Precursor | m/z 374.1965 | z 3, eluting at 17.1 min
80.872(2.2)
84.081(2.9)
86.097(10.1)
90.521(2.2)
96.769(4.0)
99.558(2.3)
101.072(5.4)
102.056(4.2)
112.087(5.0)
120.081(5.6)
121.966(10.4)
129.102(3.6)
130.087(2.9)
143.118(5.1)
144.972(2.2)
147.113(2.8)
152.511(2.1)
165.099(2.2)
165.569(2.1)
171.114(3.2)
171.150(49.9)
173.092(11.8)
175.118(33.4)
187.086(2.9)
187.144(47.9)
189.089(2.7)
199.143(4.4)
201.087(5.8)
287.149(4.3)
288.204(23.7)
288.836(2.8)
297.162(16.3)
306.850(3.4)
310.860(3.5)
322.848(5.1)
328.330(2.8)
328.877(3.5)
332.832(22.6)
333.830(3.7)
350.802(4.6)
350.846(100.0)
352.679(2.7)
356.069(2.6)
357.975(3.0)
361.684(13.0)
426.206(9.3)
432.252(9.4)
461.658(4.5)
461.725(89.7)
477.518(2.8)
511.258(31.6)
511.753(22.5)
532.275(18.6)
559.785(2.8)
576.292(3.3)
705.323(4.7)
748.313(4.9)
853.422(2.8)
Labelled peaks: 175.118 (y1 +R) | 297.162 (y4^2+ +FRD) | 361.684 (y5^2+ +E) | 426.206 (y6^2+ +E) | 461.725 (y7^2+ +A) | 511.258 (y8^2+ +V) | 199.143 (b2 +VV) | 576.292 (y4-NH3) | 352.679 (y5-H2O^2+) | 171.150 (a2) | 102.056 (imm E) | 112.087 (imm R-NH3) | 120.081 (imm F)
Peptide: VVAEEFRDR
P(correct): 0.99
Modifications: none
Elemental formula: C48H77N15O16
Calculated monoisotopic mass: 1119.5673 Da
Precursor mass error: +0.4 ppm
Backbone bonds with an ion: 6 of 8
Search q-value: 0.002
Protein's organism: Rattus norvegicus
Order not shown by the fragments: F6-D8

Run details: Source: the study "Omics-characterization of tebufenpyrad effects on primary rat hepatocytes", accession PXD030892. organism=Rattus norvegicus. The study examines how the pesticide and mitochondrial complex I inhibitor tebufenpyrad affects liver cells using proteomics. Primary rat hepatocytes were exposed for 24 hours to tebufenpyrad or a DMSO solvent control in triplicate, and both cell lysates and culture media (secretome) were analysed. Experimental condition: treatment: vehicle (DMSO); dose: 0 µM (1% DMSO); time: 24 h. The peptides come from proteins digested with trypsin. Instrument | Q Exactive.